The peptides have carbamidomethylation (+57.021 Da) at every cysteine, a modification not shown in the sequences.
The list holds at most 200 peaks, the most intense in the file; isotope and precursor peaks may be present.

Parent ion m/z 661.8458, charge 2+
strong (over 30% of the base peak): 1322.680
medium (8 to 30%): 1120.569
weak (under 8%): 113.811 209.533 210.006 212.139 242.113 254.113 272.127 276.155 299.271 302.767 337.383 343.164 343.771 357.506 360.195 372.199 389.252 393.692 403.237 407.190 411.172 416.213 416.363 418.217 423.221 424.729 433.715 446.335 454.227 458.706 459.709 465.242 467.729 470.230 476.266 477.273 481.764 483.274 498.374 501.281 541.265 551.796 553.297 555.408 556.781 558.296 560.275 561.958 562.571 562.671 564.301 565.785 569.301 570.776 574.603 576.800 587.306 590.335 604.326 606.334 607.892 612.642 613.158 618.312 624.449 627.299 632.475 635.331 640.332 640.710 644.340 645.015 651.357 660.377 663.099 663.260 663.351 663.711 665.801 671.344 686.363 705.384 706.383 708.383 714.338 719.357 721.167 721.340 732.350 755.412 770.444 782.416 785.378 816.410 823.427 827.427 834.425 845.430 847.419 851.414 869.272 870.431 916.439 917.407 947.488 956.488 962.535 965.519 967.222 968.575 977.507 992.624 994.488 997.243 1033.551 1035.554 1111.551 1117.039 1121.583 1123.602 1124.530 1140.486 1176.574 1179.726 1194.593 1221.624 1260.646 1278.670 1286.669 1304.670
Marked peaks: 276.155 y2 +EK, 476.266 y4 +SI, 604.326 y5 +Q, 705.384 y6 +T, 834.425 y7 +E, 962.535 y8 +K, 481.764 y8^2+, 1033.551 y9 +A, 1120.569 y10 +S, 1221.624 y11 +T, 618.312 b6, 719.357 b7 +T, 847.419 b8 +Q, 467.729 b9^2+ +S, 1176.574 b11 +IE, 587.306 y5-NH3, 816.410 y7-H2O, 551.796 y10-H2O^2+, 272.127 b3-H2O, 343.164 b4-H2O, 916.439 b9-H2O, 917.407 b9-NH3, 1322.680 precursor, 416.213 int SAKE, 477.273 y4 iso1, 706.383 y6 iso1
Candidate: TTSAKETQSIEK, probability 0.99
Modifications: none | Elemental formula: C54H95N15O23 | Calculated monoisotopic mass: 1321.6725 Da | Error: +3.4 ppm | Matched intensity: 75% | Bonds covered: 11 of 11 | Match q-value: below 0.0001 | From protein: Proteoglycan 4 (PRG4, Q92954) | Species: Homo sapiens | Precursor neutral mass: 1321.677 Da | Residues the ladder does not order: none

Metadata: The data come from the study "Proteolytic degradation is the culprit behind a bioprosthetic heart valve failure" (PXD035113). The sample under study is from Homo sapiens. The proteins were cleaved with trypsin. Mass spectrometer used: maXis.